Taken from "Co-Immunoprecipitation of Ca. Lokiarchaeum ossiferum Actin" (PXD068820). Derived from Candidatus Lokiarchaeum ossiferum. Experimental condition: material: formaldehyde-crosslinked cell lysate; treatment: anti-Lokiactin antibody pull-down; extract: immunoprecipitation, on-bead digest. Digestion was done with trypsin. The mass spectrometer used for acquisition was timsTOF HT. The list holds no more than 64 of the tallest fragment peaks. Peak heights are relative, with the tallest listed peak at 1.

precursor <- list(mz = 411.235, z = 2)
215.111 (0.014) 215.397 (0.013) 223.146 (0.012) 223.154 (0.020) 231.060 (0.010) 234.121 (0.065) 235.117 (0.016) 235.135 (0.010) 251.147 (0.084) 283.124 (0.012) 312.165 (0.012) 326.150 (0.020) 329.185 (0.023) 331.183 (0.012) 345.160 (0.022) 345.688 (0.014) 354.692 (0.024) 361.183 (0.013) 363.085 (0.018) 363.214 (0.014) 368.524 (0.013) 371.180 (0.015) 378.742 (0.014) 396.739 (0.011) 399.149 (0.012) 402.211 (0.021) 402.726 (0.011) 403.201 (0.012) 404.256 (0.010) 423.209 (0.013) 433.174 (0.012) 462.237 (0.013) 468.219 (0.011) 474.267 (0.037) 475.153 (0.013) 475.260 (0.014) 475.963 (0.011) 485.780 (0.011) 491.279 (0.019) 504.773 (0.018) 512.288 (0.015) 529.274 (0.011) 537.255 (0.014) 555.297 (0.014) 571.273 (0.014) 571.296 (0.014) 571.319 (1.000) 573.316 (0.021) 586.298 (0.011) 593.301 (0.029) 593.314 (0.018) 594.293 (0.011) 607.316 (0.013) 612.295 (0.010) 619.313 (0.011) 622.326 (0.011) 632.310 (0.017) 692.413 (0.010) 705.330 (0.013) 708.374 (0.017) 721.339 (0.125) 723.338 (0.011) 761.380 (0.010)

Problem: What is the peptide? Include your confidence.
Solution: IHPIEGR
Certainty: 95%

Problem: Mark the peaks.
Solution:
mz,ion
571.319,y5
251.147,b2
474.267,y4
354.692,y6 2+
223.154,a2
708.374,y6
235.117,int. HP
215.111,y2-NH3
345.688,y6-H2O 2+
361.183,y3
402.726,parent-NH3 2+

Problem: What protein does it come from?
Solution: Adenylosuccinate lyase (NEF87_003996, A0ABY6HW12), residues 6 to 12.

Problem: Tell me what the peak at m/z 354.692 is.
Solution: The peak at m/z 354.692 is y6 2+: the last 6 residues (HPIEGR), charge 2+.

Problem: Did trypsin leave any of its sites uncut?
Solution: None present.

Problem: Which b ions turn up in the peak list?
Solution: b2.